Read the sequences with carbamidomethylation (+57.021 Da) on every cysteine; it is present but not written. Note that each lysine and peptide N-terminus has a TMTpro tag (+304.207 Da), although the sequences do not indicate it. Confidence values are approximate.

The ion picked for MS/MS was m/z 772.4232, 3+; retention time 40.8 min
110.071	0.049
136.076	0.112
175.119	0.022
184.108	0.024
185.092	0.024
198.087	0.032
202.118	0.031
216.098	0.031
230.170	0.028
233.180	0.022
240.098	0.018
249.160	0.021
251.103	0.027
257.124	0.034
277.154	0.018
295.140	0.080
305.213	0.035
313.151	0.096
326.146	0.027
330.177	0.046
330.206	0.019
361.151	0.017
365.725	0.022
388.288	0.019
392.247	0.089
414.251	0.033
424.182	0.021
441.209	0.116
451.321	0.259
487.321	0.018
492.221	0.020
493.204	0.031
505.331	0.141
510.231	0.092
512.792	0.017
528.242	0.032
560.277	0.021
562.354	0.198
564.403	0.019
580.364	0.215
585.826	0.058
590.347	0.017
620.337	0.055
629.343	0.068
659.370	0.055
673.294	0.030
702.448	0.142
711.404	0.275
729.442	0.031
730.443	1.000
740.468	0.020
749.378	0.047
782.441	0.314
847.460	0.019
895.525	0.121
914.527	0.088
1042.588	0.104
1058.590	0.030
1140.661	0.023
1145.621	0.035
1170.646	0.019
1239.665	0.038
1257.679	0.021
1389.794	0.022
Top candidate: SIGPAPSQQSYLAMEK
How sure: very high, 99%
Calculated mass: 2314.2488 Da; Error: -0.5 ppm; Share of listed intensity explained: 78%; Bond coverage: 13 of 15; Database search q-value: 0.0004; Precursor neutral mass: 2314.248 Da
Fragment matches:
- b5, 730.443
- y4, 782.441
- y3, 711.404
- y1, 451.321
- y2, 580.364
- b3, 562.354
- a5, 702.448
- b2, 505.331
- y5, 895.525
- int PSQQ, 441.209
- imm. Y, 136.076
- b8, 1042.588
- int PSQ, 313.151
- b1, 392.247
- b7, 914.527
- int PSQ-H2O, 295.140
- b10-H2O, 1239.665
- tag ion, 305.213
- y7, 1145.621
- int QQ, 257.124
- int SQ-H2O, 198.087
- int PSQQS, 528.242
- int SQ, 216.098
- y6, 1058.590
- int SY, 251.103
- int PS, 185.092
- b10, 1257.679
- int YL-CO, 249.160
- b9, 1170.646
- int YL, 277.154
- b2-H2O, 487.321

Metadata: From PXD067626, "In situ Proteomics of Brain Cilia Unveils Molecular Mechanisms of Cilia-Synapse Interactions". Sample species: Mus musculus. Proteolytic enzyme: trypsin. MS/MS fragmentation: HCD.